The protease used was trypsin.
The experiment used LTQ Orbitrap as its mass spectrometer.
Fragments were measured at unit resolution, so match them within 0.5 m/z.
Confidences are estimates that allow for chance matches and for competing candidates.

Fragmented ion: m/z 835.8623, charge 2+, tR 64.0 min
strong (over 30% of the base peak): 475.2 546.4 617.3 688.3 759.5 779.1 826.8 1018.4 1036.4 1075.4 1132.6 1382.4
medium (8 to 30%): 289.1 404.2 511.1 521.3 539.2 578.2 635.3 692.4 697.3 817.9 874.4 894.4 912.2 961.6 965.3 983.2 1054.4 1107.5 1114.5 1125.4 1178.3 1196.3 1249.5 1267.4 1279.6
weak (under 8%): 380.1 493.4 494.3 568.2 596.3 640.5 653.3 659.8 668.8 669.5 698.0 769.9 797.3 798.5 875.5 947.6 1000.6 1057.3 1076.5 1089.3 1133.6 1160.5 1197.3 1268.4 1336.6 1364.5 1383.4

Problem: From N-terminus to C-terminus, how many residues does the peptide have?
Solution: It contains 20 residues.

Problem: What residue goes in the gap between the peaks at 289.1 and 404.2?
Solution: It works out to 115.1, which fits aspartate (D) (residue mass 115.0).

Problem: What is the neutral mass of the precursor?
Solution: 1669.710 Da, where the mass equals 2 times (m/z − 1.00728).

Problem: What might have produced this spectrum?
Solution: GGYGGFGGGSDAAAAADGGR
Reliability: 0.99

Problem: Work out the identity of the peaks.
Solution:
289.1 → y3
404.2 → y4
475.2 → y5
521.3 → b6-H2O
539.2 → b6
546.4 → y6
568.2 → a7
578.2 → b7-H2O
596.3 → b7
617.3 → y7
635.3 → b8-H2O
640.5 → y15++
653.3 → b8
659.8 → y16-H2O++
668.8 → y16++
688.3 → y8
692.4 → b9-H2O
697.3 → y17++
759.5 → y9
769.9 → y18-H2O++
779.1 → y18++
797.3 → b10
826.8 → precursor-H2O++
874.4 → y10
875.5 → y10 isotope
961.6 → y11
965.3 → b12-H2O
1000.6 → y12-H2O
1018.4 → y12
1036.4 → b13-H2O
1054.4 → b13
1075.4 → y13
1076.5 → y13 isotope
1107.5 → b14-H2O
1114.5 → y14-H2O
1125.4 → b14
1132.6 → y14
1133.6 → y14 isotope
1249.5 → b16-H2O
1267.4 → b16
1268.4 → b16 isotope
1279.6 → y15
1336.6 → y16
1364.5 → b17-H2O

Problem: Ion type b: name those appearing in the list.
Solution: b6, b7, b8, b10, b13, b14 and b16.

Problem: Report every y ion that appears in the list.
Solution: y3, y4, y5, y6, y7, y8, y9, y10, y11, y12, y13, y14, y15, y16, y17 and y18.

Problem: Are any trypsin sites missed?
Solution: Missed sites: 0.

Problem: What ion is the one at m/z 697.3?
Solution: The peak at m/z 697.3 comes from y17++, that is, the last 17 residues (GGFGGGSDAAAAADGGR), charge 2+.